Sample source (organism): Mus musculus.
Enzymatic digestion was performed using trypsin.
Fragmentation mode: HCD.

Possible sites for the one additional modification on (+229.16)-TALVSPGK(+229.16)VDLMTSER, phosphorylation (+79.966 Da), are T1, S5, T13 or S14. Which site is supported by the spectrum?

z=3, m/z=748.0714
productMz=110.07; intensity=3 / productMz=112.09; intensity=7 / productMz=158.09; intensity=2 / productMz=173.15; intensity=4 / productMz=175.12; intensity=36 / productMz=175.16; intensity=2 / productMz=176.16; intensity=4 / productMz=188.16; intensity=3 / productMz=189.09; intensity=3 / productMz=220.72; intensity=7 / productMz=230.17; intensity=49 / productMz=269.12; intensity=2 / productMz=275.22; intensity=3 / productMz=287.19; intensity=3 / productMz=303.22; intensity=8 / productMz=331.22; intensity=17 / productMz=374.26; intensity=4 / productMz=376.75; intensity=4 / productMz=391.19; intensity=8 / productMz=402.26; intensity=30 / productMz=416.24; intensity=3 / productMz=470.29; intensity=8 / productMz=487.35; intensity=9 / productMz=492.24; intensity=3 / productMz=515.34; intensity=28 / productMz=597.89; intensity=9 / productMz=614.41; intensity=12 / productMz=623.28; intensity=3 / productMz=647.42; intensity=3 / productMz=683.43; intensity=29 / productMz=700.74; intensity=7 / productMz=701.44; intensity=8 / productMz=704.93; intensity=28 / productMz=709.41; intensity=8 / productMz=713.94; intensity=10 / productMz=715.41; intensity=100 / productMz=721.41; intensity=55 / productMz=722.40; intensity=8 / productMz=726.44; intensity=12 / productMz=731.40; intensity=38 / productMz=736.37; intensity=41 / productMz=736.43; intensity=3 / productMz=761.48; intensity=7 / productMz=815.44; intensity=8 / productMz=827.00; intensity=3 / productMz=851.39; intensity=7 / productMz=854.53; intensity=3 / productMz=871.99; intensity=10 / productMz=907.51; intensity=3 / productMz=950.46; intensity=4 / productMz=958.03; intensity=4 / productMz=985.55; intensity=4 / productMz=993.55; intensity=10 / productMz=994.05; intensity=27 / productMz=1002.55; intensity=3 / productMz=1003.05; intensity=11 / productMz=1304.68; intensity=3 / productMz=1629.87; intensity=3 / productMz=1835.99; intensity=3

It is S5, and not T1, that fits b1 at 331.22, b2 at 402.26 and b3 at 515.34. What is seen for y11^2 at 731.40, y6 at 736.37 and y7 at 851.39 fits S5 and does not fit T13. The evidence from y3 at 391.19, y11^2 at 731.40 and y6 at 736.37 fits S5 and not S14. Site: S5. Peptide: (+229.16)-TALVS(+79.97)PGK(+229.16)VDLMTSER.

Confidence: almost certain, 99%
Fragment matches: 715.41 = prec-H3PO4^3 | 230.17 = whole tag | 736.37 = y6 | 731.40 = y11^2 | 175.12 = y1 | 402.26 = b2 | 683.43 = b5-H3PO4 | 515.34 = b3 | 704.93 = b10-H3PO4^2 | 331.22 = b1 | 614.41 = b4 | 726.44 = internal-PGK(+229.16)VD | 871.99 = y14-H3PO4^2 | 487.35 = a3 | 597.89 = b8-H3PO4^2 | 722.40 = y11-H2O^2 | 303.22 = a1 | 391.19 = y3 | 815.44 = y13-H3PO4^2 | 112.09 = immonium R-NH3 | 851.39 = y7 | 761.48 = b11-H3PO4^2 | 950.46 = y8 | 985.55 = b15-H3PO4^2 | 374.26 = a2 | 907.51 = y15-H3PO4^2 | 492.24 = y4 | 647.42 = b9-H3PO4^2 | 827.00 = b12-H3PO4^2 | 189.09 = internal-TS | 623.28 = y5 | 158.09 = y1-NH3